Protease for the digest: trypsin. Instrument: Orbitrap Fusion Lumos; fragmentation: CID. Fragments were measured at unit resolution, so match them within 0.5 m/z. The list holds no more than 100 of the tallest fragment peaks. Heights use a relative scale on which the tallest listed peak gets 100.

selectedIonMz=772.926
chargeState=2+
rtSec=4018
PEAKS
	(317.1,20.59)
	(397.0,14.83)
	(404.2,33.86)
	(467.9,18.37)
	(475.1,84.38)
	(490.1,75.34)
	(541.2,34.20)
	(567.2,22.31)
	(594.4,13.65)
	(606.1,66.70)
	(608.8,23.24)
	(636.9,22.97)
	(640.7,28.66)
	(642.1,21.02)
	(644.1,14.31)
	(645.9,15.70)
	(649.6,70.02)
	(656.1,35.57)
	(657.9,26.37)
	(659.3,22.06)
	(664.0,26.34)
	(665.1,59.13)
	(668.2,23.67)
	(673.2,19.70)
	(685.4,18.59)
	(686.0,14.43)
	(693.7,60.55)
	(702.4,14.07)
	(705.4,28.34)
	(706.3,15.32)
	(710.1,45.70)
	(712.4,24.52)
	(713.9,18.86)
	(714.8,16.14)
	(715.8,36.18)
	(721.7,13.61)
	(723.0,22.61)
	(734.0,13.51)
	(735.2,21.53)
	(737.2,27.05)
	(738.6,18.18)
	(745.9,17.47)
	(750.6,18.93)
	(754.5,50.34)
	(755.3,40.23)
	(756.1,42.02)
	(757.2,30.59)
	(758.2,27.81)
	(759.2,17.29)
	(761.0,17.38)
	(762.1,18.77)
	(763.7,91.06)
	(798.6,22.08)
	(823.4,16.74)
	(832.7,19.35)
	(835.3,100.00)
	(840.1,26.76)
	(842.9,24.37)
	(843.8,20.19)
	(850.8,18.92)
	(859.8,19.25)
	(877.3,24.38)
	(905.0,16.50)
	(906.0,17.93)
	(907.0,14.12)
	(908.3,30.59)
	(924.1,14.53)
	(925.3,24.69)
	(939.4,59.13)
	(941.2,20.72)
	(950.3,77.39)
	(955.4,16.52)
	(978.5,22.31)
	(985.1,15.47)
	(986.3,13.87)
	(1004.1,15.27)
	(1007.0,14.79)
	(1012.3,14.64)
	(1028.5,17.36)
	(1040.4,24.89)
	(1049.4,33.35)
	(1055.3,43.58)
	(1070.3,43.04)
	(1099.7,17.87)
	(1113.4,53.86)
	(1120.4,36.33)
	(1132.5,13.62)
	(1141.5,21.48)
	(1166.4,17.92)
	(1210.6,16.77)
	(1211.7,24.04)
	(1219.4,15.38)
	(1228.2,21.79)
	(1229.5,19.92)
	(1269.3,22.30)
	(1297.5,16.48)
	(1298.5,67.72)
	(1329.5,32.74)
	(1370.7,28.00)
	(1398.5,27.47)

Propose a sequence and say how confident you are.
ILVVAATDGVMAQTR, 99%

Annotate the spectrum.
404.2 = y3, 475.1 = y4, 490.1 = y9^2, 567.2 = b6, 606.1 = y5, 668.2 = b7, 762.1 = y7, 763.7 = precursor-H2O^2, 877.3 = y8, 939.4 = b10, 1049.4 = y10, 1070.3 = b11, 1120.4 = y11, 1141.5 = b12, 1219.4 = y12, 1370.7 = b14

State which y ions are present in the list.
y3, y4, y5, y7, y8, y9, y10, y11 and y12.

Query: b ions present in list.
b6, b7, b10, b11, b12 and b14.

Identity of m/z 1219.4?
What appears at m/z 1219.4 is y12, namely the last 12 residues (VAATDGVMAQTR), charge 1+.

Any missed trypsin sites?
No missed cleavages.